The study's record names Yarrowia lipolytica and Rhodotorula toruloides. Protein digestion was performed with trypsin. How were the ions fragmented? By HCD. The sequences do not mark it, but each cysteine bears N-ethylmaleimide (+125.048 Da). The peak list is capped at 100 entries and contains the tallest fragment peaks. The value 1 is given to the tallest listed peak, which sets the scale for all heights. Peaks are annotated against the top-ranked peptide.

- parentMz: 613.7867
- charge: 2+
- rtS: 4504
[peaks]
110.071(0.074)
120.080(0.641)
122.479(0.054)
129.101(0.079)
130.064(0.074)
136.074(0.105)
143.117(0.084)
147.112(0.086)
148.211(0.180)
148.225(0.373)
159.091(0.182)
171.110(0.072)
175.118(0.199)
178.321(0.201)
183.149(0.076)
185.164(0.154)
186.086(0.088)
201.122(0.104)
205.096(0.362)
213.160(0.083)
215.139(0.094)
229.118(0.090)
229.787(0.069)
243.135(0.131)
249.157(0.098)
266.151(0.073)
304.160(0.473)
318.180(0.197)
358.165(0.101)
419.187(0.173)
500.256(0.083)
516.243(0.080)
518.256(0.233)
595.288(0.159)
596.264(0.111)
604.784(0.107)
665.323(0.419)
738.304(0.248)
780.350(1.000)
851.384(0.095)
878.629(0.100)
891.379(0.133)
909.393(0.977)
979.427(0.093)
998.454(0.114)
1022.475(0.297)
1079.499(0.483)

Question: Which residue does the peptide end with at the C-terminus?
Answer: That is arginine (R).

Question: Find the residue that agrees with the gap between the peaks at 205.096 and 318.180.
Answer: Gap 113.084: leucine or isoleucine (L/I), residue mass 113.084.

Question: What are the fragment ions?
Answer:
175.118 y1 +R
304.160 y2 +E
419.187 y3 +D
518.256 y4 +V
665.323 y5 +F
780.350 y6 +D
909.393 y7 +E
1022.475 y8 +L
1079.499 y9 +G
205.096 b2 +FG
318.180 b3 +L
891.379 y7-18
604.784 precursor-18^2
215.139 int(LE-28)
243.135 int(LE)
120.080 imm. F

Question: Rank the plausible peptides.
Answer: FGLEDFVDER
Probability: 0.99

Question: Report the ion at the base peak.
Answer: Ion: y6. m/z: 780.350. Corresponds to the last 6 residues (DFVDER), charge 1+.

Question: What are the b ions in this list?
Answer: b2 and b3.

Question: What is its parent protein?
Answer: RHTO0S16e03818g1_1 (RHTO0S_16e03818g, A0A061BE07, Rhodotorula toruloides), residues 306 to 315 (not unique: other genes encoding it, 2).

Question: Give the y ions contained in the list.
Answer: y1, y2, y3, y4, y5, y6, y7, y8 and y9.